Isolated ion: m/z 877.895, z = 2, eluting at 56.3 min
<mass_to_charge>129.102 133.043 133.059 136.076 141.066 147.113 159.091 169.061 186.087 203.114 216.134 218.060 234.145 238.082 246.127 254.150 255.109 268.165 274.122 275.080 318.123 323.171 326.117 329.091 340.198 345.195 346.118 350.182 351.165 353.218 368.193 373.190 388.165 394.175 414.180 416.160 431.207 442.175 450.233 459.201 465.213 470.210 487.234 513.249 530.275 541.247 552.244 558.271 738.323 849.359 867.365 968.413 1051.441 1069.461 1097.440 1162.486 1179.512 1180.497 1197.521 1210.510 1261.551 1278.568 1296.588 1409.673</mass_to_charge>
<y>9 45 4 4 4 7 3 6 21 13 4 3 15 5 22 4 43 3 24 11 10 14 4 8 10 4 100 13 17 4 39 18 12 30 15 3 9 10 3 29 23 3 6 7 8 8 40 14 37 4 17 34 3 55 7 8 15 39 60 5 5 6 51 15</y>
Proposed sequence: ANC(cam)LVQTTEWSAC(cam)SK
Match probability: 99%
Elemental formula: C72H115N21O26S2; Calculated monoisotopic mass: 1753.7764 Da; Share of listed intensity explained: 77%; Bond coverage: 13 of 14; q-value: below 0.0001; Precursor neutral mass: 1753.775 Da; Order taken from the database: A1-N2
Interpreted peaks: y1-18 (129.102), imm C(cam) (133.043), y1 (147.113), imm W (159.091), b2-17 (169.061), b2 (186.087), y2-18 (216.134), y2 (234.145), int. C(cam)L-28 (246.127), int. C(cam)L (274.122), int. NC(cam) (275.080), a3 (318.123), b3-17 (329.091), b3 (346.118), int. C(cam)LV (373.190), int. NC(cam)L (388.165), y3 (394.175), a4 (431.207), b4-17 (442.175), b4 (459.201), y4 (465.213), int. NC(cam)LV (487.234), a5 (530.275), b5-17 (541.247), y5 (552.244), b5 (558.271), y6 (738.323), y7-18 (849.359), y7 (867.365), y8 (968.413), y9 (1069.461), y10-18 (1179.512), y10-17 (1180.497), y10 (1197.521), y11-18 (1278.568), y11 (1296.588), y12 (1409.673)

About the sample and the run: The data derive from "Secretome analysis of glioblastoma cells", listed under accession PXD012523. The origin of the sample is Homo sapiens. Sample conditions: strain: LN308 glioblastoma cell line; material: conditioned medium (secretome); medium: serum-free DMEM; extract: ethanol-precipitated proteins, tryptic digest. Proteins were cut into peptides with trypsin. Setup: Q Exactive, HCD.